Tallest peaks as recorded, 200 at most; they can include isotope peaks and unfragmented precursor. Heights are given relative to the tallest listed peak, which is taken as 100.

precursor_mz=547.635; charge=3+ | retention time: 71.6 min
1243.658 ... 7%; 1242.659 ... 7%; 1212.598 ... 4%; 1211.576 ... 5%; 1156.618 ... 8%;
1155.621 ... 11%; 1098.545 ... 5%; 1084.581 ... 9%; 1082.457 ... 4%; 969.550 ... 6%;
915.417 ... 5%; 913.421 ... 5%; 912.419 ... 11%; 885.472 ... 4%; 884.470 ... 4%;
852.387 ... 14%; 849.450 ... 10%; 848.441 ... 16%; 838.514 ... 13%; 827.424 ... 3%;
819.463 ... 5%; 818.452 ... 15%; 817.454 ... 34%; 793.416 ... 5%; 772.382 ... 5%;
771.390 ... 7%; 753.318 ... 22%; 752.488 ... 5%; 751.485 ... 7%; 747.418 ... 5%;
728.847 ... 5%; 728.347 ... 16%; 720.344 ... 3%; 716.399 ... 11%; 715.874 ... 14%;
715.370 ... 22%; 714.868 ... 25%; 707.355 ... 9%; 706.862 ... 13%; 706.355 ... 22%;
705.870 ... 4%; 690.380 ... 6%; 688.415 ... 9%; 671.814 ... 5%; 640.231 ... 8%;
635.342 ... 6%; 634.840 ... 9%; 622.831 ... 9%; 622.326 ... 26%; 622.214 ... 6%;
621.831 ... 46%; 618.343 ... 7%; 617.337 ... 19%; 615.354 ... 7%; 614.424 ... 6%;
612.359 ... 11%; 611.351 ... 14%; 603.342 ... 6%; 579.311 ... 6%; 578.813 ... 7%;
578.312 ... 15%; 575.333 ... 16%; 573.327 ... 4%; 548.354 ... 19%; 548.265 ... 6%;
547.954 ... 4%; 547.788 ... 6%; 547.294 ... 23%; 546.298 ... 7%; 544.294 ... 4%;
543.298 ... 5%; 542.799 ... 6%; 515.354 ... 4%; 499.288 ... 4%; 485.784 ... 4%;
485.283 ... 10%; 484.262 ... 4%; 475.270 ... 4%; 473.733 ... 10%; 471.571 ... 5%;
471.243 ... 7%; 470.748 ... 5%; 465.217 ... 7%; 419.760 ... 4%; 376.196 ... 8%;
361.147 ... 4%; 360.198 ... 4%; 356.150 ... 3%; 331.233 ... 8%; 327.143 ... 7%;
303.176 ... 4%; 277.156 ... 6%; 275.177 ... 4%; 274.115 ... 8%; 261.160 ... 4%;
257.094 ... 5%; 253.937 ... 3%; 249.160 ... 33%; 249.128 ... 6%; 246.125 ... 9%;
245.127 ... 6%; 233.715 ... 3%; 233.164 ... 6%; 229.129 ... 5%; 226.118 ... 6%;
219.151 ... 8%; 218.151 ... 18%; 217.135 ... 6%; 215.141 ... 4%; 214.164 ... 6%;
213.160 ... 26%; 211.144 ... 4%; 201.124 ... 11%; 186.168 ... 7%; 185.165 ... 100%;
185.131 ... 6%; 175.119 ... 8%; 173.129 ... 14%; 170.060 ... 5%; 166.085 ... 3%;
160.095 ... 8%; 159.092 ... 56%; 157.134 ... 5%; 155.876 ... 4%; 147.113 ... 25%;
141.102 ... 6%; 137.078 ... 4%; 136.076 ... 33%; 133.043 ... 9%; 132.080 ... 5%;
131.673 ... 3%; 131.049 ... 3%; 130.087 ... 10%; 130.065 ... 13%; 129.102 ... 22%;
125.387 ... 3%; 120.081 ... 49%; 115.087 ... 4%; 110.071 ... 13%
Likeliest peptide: VIWSADMSHVALLAK [high]
Modifications: none; Monoisotopic mass: 1639.8756 Da; Explained intensity: 41%; Bond coverage: 12 of 14; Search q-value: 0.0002; Protein: Coatomer subunit alpha (Copa, Q8CIE6); Location: 494-508; Protein's organism: Mus musculus; Neutral mass: 1639.883 Da; Termini: one end was not made by the enzyme
Marked peaks:
- y1+ +K, 147.113
- y2+ +A, 218.151
- y3+ +L, 331.233
- y5+ +AL, 515.354
- y6+ +V, 614.424
- y7+ +H, 751.485
- y8+ +S, 838.514
- y8++, 419.760
- y9+ +M, 969.550
- y9++, 485.283
- y10+ +D, 1084.581
- y10++, 542.799
- y11+ +A, 1155.621
- y11++, 578.312
- y12+ +S, 1242.659
- y12++, 621.831
- y13++ +W, 714.868
- b2+ +VI, 213.160
- y1-H2O+, 129.102
- y1-NH3+, 130.087
- y2-NH3+, 201.124
- y13-H2O++, 705.870
- y13-NH3++, 706.355
- a2+, 185.165
- imm. H, 110.071
- imm. W, 159.092
- imm. W isotope, 160.095
- a2+ isotope, 186.168
- b2+ isotope, 214.164
- y9++ isotope, 485.784
- y10++ isotope, 543.298
- y11++ isotope, 578.813
- y11++ 2nd isotope, 579.311
- y13-NH3++ isotope, 706.862
- y13++ isotope, 715.370
- y13++ 2nd isotope, 715.874
- y7+ isotope, 752.488
- y11+ isotope, 1156.618
- y12+ isotope, 1243.658

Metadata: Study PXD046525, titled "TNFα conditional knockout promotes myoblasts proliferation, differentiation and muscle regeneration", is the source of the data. Species sampled: Mus musculus. Sample conditions: material: primary myoblasts; genotype: floxed control (Tnf flox); time: 2 days differentiation; extract: cytoplasmic protein fraction. Peptides were generated by digestion with trypsin. Fragment spectra were generated by HCD and measured on Orbitrap Exploris 480.